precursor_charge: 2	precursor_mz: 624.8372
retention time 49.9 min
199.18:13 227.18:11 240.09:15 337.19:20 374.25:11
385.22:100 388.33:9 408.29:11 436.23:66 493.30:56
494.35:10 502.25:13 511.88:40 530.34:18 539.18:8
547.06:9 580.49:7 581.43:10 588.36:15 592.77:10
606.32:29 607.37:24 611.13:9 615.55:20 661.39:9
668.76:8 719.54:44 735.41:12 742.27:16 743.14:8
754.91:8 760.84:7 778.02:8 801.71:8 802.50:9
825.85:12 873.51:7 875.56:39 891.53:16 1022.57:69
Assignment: unassigned

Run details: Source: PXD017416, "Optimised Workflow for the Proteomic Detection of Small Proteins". The sample derives from Bacillus subtilis subsp. subtilis str. 168. Protein digestion was performed with trypsin. The fragments were produced by CID. Low-resolution MS/MS; allow 0.5 m/z on fragment masses.